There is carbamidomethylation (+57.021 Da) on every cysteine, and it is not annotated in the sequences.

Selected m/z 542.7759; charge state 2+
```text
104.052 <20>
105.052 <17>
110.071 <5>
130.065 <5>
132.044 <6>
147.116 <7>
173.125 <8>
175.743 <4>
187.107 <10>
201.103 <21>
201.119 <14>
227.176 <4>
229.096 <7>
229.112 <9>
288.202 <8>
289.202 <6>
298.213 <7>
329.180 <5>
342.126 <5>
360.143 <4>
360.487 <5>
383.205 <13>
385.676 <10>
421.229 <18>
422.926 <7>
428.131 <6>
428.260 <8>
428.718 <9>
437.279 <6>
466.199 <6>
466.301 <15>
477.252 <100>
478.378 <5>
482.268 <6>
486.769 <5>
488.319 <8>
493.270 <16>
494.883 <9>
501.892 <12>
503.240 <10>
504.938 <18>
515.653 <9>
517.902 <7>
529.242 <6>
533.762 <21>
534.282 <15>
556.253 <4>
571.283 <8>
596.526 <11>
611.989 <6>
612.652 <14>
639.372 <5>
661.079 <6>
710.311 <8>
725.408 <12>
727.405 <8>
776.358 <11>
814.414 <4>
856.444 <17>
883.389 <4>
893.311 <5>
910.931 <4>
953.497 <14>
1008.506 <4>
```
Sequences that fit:
1. MPMSNVHLR | very strong
Elemental formula: C45H77N15O12S2 | Mass error: +5.1 ppm | Explained intensity: 35% | Bond coverage: 4 of 8 | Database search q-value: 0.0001 | Taxon: Homo sapiens | Order taken from the database: S4-H7, L8-R9
Fragment annotation: 104.052: immonium M | 110.071: immonium H | 201.103: a(2) | 288.202: y(2) | 342.126: b(3)-H2O | 360.143: b(3) | 477.252: y(8)^2+ | 529.242: internal-PMSNV | 533.762: precursor-H2O^2+ | 725.408: y(6) | 856.444: y(7) | 953.497: y(8)

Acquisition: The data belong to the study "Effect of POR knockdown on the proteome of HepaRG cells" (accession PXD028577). The sample material stems from Homo sapiens. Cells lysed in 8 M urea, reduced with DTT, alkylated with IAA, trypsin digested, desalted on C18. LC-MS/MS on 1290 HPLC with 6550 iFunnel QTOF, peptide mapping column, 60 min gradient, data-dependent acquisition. Sample conditions: strain: HepaRG; material: differentiated HepaRG cells; genotype: vector control. The digest was prepared with trypsin. Instrument | 6550 iFunnel Q-TOF LC/MS.